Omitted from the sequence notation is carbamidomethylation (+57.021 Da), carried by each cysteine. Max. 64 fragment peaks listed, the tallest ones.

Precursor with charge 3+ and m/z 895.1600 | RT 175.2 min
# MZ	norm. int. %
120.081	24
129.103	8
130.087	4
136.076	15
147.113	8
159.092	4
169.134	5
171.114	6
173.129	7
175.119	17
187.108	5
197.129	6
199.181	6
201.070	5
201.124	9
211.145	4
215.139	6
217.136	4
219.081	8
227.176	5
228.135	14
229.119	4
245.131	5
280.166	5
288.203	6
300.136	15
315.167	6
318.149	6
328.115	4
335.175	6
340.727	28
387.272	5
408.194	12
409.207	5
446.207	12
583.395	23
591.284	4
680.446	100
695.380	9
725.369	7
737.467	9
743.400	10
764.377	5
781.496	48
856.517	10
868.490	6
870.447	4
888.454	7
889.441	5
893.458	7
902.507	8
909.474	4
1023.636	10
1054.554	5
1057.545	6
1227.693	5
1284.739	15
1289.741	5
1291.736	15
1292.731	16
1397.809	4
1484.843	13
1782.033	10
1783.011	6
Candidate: (carb)-ATLKMSVQPTVSLGGFEITPPVVLR (confidence 90%)
Chemical formula: C121H203N31O35S | Calculated mass: 2682.4779 Da | Precursor mass error: -7.3 ppm | Share of listed intensity explained: 63% | Bond coverage: 12 of 24 | Protein match: Nucleophosmin (NPM1, P06748) | Position in protein: 77-101
Annotation: 175.119 (y1) | 288.203 (y2) | 387.272 (y3) | 583.395 (y5) | 680.446 (y6) | 340.727 (y6(2+)) | 781.496 (y7) | 1023.636 (y9) | 1227.693 (y11) | 1284.739 (y12) | 1397.809 (y13) | 1484.843 (y14) | 1782.033 (y17) | 169.134 (int(PV-CO)) | 171.114 (int(LG)) | 173.129 (int(TV-CO)) | 187.108 (int(SV)) | 197.129 (int(PV)) | 201.070 (int(MS-H2O)) | 201.124 (int(TV)) | 215.139 (int(TL)) | 219.081 (int(MS)) | 228.135 (int(VQ)) | 300.136 (int(MSV-H2O)) | 315.167 (int(SVQ)) | 318.149 (int(MSV)) | 446.207 (int(MSVQ)) | 120.081 (Imm-F)

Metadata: The sample was obtained from Homo sapiens. Conditions of this sample: run type: fraction series; strain: HEK293; material: cells; dose: 250 µg peptide; fraction: 04. Dissociation method: HCD.